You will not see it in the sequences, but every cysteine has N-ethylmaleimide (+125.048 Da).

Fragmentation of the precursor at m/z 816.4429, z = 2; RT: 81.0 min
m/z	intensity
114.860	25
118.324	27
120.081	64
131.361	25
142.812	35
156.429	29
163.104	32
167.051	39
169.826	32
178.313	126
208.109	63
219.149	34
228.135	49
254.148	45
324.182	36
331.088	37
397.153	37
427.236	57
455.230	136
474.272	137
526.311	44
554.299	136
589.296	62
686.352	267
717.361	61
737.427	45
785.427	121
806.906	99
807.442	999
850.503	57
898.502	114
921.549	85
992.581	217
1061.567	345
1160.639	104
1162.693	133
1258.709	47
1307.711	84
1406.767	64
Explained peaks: 807.442 precursor-18^2, 1061.567 y9, 686.352 y6, 474.272 y4, 455.230 b4-17, 554.299 b5-17, 785.427 y7, 898.502 y8, 1160.639 y10, 1307.711 y11, 1406.767 y12, 120.081 imm(F), 208.109 b2-18, 589.296 y5, 717.361 b6-17
Proposed peptide: QPVFVYIVPN[Deamidated]GELR (confidence 99%)
Elemental formula: C77H118N18O21
Intensity explained: 66%
Neutral mass: 1630.871 Da
Order not shown by the fragments: Q1-P2, G11-R14

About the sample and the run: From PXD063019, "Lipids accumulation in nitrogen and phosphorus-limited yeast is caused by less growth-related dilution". Species in the dataset: Yarrowia lipolytica and Rhodotorula toruloides. Experimental condition: strain: IFO0880; material: cells; method: label-free data-dependent acquisition, Orbitrap Fusion Lumos. Enzyme used for proteolysis: trypsin. MS/MS fragmentation: HCD.